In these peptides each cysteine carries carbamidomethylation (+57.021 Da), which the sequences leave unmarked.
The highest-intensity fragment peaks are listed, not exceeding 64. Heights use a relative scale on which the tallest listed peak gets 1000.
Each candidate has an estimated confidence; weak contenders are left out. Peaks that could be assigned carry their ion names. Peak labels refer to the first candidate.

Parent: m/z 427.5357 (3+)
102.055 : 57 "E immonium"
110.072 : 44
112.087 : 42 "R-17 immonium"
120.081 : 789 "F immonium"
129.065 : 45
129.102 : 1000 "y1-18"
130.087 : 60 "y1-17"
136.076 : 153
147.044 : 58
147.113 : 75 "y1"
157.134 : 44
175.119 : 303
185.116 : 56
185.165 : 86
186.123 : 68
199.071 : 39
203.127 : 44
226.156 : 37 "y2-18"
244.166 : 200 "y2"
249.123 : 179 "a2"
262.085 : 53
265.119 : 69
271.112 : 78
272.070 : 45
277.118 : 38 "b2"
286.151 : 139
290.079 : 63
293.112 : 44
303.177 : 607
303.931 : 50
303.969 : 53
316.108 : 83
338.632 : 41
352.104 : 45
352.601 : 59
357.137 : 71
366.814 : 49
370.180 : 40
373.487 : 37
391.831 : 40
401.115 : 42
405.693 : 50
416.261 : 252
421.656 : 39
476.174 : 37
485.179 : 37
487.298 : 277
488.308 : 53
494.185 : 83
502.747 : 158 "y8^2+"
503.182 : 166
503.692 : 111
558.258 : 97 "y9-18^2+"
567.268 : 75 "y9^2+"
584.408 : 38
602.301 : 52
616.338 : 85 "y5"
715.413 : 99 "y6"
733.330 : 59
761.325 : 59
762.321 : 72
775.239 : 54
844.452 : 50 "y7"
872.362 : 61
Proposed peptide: FECEVSREPK (0.99)
Backbone bonds with an ion: 7 of 9
Source protein: Titin (Ttn, A2ASS6)
Location: 13648-13657
Measured neutral mass: 1279.585 Da
Residues the ladder does not order: S6-E8

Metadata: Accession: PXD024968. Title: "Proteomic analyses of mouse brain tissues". Taxon: Mus musculus. The study examines brain proteome changes in a creatine transporter (Slc6a8) knockout mouse model of creatine transporter deficiency and the effect of intranasal dodecyl creatine ester treatment. Label-free proteomics was done on cortex, hippocampus, cerebellum, brain stem and muscle from wild-type, vehicle-treated knockout and treated knockout mice (8 per group). This run set holds vehicle-treated knockout and wild-type mice. Proteins were digested with trypsin. Fragment spectra were generated by HCD and measured on Q Exactive HF.